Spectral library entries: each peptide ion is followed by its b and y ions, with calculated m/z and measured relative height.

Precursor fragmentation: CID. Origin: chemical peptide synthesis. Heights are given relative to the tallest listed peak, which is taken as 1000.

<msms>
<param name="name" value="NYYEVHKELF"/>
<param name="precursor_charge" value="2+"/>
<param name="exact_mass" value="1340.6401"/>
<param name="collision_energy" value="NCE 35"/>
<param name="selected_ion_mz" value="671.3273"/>
<mass_to_charge>278.114 279.170 337.187 386.721 403.677 408.213 441.177 451.243 532.246 532.774 536.308 570.219 588.788 614.306 772.435 806.347 901.478 934.442 1063.484 1064.541 1176.568 1227.604</mass_to_charge>
<rel>108 63 4 4 1 11 176 2 380 245 236 101 1000 114 141 104 122 80 83 289 22 1</rel>
<annotation>"b2" "y2" "y5++" "y6++" "b6++" "y3" "b3" "y7++" "b8++" "y8++" "y4" "b4" "b9++" "y9++" "y6" "b6" "y7" "b7" "b8" "y8" "b9" "y9"</annotation>
</msms>

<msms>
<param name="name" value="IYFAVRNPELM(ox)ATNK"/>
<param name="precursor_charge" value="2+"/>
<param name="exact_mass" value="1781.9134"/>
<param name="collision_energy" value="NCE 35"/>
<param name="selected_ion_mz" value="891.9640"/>
<mass_to_charge>261.156 277.155 362.203 424.223 432.740 433.241 460.231 481.266 495.260 517.253 580.276 594.329 595.303 602.330 644.838 675.847 680.356 693.360 711.366 750.430 753.890 761.890 818.911 822.403 835.422 864.473 919.455 961.525 1033.498 1090.568 1189.599 1203.652 1288.668 1350.688 1359.705 1421.725 1506.773 1522.772 1636.815 1669.837</mass_to_charge>
<rel>40 54 121 82 21 176 14 94 70 40 173 90 58 80 73 153 55 303 87 479 286 82 144 46 183 1000 295 61 250 908 195 880 107 490 59 337 55 367 122 5</rel>
<annotation>"y2" "b2" "y3" "b3" "b7++" "y4" "y8++" "b8++" "b4" "y9++" "y5" "b5" "y10++" "b10++" "y11++" "b11++" "y12++" "y6" "b12++" "b6" "y13++" "b13++" "b14++" "y7" "y14++" "b7" "y8" "b8" "y9" "b9" "y10" "b10" "y11" "b11" "y12" "b12" "y13" "b13" "b14" "y14"</annotation>
</msms>

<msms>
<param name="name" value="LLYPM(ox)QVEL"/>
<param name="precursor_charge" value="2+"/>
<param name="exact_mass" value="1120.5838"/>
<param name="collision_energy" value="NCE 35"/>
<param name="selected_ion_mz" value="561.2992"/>
<mass_to_charge>227.175 261.145 360.213 390.239 487.292 488.271 634.327 635.307 732.360 762.385 861.454 895.423 990.496 1008.507</mass_to_charge>
<rel>129 248 102 638 383 106 141 93 1000 185 684 45 840 10</rel>
<annotation>"b2" "y2" "y3" "b3" "b4" "y4" "b5" "y5" "y6" "b6" "b7" "y7" "b8" "y8"</annotation>
</msms>

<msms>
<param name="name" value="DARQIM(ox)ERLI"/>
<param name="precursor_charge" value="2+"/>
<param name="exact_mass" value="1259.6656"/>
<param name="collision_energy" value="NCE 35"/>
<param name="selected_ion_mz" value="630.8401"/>
<mass_to_charge>187.071 245.186 292.661 339.186 343.172 366.179 395.728 401.287 430.700 459.758 471.231 530.330 537.808 565.293 584.315 677.365 731.350 790.449 860.393 918.508 1016.494 1074.609 1129.578 1145.646</mass_to_charge>
<rel>18 137 15 59 348 32 22 1000 46 109 256 427 245 772 467 365 331 392 500 406 41 11 70 2</rel>
<annotation>"b2" "y2" "b5++" "y5++" "b3" "b6++" "y6++" "y3" "b7++" "y7++" "b4" "y4" "y8++" "b9++" "b5" "y5" "b6" "y6" "b7" "y7" "b8" "y8" "b9" "y9"</annotation>
</msms>

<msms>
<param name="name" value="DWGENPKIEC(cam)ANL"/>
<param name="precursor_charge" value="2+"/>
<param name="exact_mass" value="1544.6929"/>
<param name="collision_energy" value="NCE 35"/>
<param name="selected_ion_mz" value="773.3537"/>
<mass_to_charge>246.145 302.114 317.182 359.135 414.188 424.221 477.213 488.178 535.251 594.290 602.221 606.255 615.266 622.801 650.785 699.273 707.806 715.840 719.339 827.368 847.434 940.452 944.487 1058.530 1069.495 1187.573 1229.526 1244.594 1300.563 1414.606</mass_to_charge>
<rel>52 94 29 46 26 32 99 117 13 20 266 111 90 85 357 457 1000 244 189 52 29 151 329 205 238 75 93 120 267 5</rel>
<annotation>"y2" "b2" "y3" "b3" "b7++" "y7++" "y4" "b4" "b9++" "y10++" "b5" "y5" "b10++" "y11++" "b11++" "b6" "b12++" "y12++" "y6" "b7" "y7" "b8" "y8" "y9" "b9" "y10" "b10" "y11" "b11" "b12"</annotation>
</msms>

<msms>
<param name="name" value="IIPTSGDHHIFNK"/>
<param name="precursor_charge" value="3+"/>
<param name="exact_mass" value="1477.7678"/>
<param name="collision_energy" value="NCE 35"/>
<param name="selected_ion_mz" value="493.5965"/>
<mass_to_charge>147.113 227.175 261.156 261.158 324.228 329.687 398.217 408.224 425.276 479.741 484.241 512.308 521.308 527.757 569.329 578.281 609.817 626.807 658.367 666.838 683.349 684.356 795.426 821.415 910.453 1054.506</mass_to_charge>
<rel>1 69 1 1 1 1 5 1 1 1 3 1 1 3 1 4 1 1000 1 1 1 2 1 1 1 1</rel>
<annotation>"y1" "b2" "y2" "y4++" "b3" "y5++" "y6++" "y3" "b4" "b9++" "y8++" "b5" "y4" "y9++" "b6" "y10++" "b11++" "y11++" "y5" "b12++" "y12++" "b7" "y6" "b8" "y7" "y9"</annotation>
</msms>

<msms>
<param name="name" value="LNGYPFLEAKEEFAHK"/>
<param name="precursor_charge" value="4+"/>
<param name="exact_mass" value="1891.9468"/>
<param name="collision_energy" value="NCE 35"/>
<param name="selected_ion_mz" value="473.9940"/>
<mass_to_charge>142.589 147.113 168.097 211.111 228.134 251.642 254.126 284.172 285.156 316.164 320.503 355.209 363.517 380.685 401.212 444.732 448.219 450.235 480.251 482.586 502.277 536.940 544.772 545.272 555.947 582.954 593.962 601.314 631.320 631.824 692.340 696.346 723.375 760.362 769.880 804.906 805.398 805.424 833.417 888.457 934.467 959.495 1005.504 1088.537 1133.599 1262.642</mass_to_charge>
<rel>1 7 2 64 136 69 1 7 15 36 34 43 48 26 222 32 61 19 111 1000 21 189 542 717 854 634 409 623 34 34 251 57 707 25 8 8 34 34 11 2 1 1 2 1 1 1</rel>
<annotation>"y2++" "y1" "y4+++" "y5+++" "b2" "y4++" "y6+++" "y2" "b3" "y5++" "y8+++" "y3" "y9+++" "y6++" "y10+++" "y7++" "b4" "y11+++" "y8++" "y12+++" "y4" "y13+++" "y9++" "b5" "y14+++" "b15+++" "y15+++" "y10++" "y5" "b11++" "b6" "b12++" "y12++" "y6" "b13++" "y13++" "b14++" "b7" "y14++" "y7" "b8" "y8" "b9" "y9" "b10" "b11"</annotation>
</msms>

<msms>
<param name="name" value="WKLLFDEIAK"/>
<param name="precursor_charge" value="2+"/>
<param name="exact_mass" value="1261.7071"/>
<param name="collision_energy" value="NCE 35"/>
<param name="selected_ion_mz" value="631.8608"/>
<mass_to_charge>218.150 288.155 315.182 331.234 402.226 418.232 428.266 460.277 474.774 523.289 538.821 541.350 575.304 688.418 722.372 803.445 835.456 932.488 948.540 1045.572 1076.635 1116.609</mass_to_charge>
<rel>14 1 156 23 2 2 172 106 1 4 128 95 77 32 284 79 427 18 1000 31 28 46</rel>
<annotation>"y2" "y5++" "b2" "y3" "b6++" "y7++" "b3" "y4" "y8++" "b8++" "y9++" "b4" "y5" "b5" "y6" "b6" "y7" "b7" "y8" "b8" "y9" "b9"</annotation>
</msms>

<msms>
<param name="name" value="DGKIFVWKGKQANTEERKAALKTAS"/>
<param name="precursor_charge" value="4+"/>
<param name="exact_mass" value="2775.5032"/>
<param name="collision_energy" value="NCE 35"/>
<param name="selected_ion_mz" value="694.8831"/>
<mass_to_charge>260.160 263.832 278.135 281.155 301.151 315.866 331.198 387.226 395.245 401.895 406.230 414.235 429.912 435.577 473.296 473.591 497.270 516.287 519.314 525.288 537.817 561.303 568.302 580.335 582.655 590.351 601.662 602.338 611.316 644.360 644.364 660.372 663.350 679.883 706.387 729.727 736.904 739.410 745.402 753.406 787.428 788.432 789.483 791.101 809.431 826.127 833.799 846.451 851.949 867.482 868.826 873.479 887.833 891.161 901.990 916.471 945.584 966.037 974.546 994.521 1031.567 1058.568 1059.077 1074.627 1094.087 1108.611 1129.606 1159.662 1186.148 1203.669 1238.687 1250.195 1287.721 1300.719 1302.735 1304.717 1358.758 1418.760 1702.891</mass_to_charge>
<rel>19 2 19 15 43 7 3 15 8 4 21 221 13 21 42 42 15 19 20 14 243 75 18 66 33 54 155 58 36 158 158 259 159 122 171 77 32 252 90 116 30 1000 536 212 169 719 248 74 154 56 53 26 29 23 311 55 19 78 63 4 16 30 30 7 11 11 12 12 29 3 1 2 1 1 1 1 1 3 1</rel>
<annotation>"y5++" "y8+++" "y3" "b5++" "b3" "y9+++" "y7++" "b10+++" "y8++" "y11+++" "y4" "b4" "b11+++" "y12+++" "y9++" "y13+++" "y14+++" "b9++" "y5" "b14+++" "y10++" "b5" "b15+++" "b10++" "y16+++" "y6" "y17+++" "y11++" "b16+++" "y18+++" "b11++" "b6" "b17+++" "b12++" "y19+++" "b19+++" "b13++" "y20+++" "y14++" "b20+++" "b14++" "y21+++" "y8" "b21+++" "y15++" "y22+++" "b22+++" "b7" "b15++" "b23+++" "y23+++" "y16++" "y24+++" "b24+++" "y17++" "b16++" "y9" "y18++" "b8" "b17++" "b9" "b18++" "y19++" "y10" "b19++" "y20++" "b20++" "b10" "b21++" "y11" "y22++" "b22++" "b11" "b23++" "y23++" "y12" "b12" "y13" "b15"</annotation>
</msms>

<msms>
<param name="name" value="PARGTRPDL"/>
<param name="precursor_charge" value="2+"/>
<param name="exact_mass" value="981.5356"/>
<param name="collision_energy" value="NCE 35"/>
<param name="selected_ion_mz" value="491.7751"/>
<mass_to_charge>169.097 247.129 250.645 301.169 320.188 325.198 344.182 368.714 382.220 407.730 426.228 443.249 483.267 500.283 601.330 639.369 658.352 736.421 814.453 851.448 885.490</mass_to_charge>
<rel>8 6 1 3 127 37 48 13 29 42 1000 23 309 17 5 24 79 2 1 8 1</rel>
<annotation>"b2" "y2" "y4++" "y5++" "b6++" "b3" "y3" "b7++" "b4" "y7++" "b8++" "y8++" "b5" "y4" "y5" "b6" "y6" "b7" "y7" "b8" "y8"</annotation>
</msms>

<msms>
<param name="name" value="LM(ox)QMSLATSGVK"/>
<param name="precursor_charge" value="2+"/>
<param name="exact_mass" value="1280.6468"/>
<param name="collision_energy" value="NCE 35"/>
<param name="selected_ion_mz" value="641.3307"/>
<mass_to_charge>246.181 261.127 303.203 338.205 389.185 390.235 447.242 491.282 511.271 520.226 562.320 584.789 607.258 675.404 720.342 762.436 791.379 892.427 893.476 979.459 1021.535 1036.480 1135.549 1168.570</mass_to_charge>
<rel>7 206 28 3 146 98 3 167 30 139 262 315 48 158 59 528 51 29 350 12 1000 15 49 6</rel>
<annotation>"y2" "b2" "y3" "y7++" "b3" "y4" "y9++" "y5" "y10++" "b4" "y6" "y11++" "b5" "y7" "b6" "y8" "b7" "b8" "y9" "b9" "y10" "b10" "b11" "y11"</annotation>
</msms>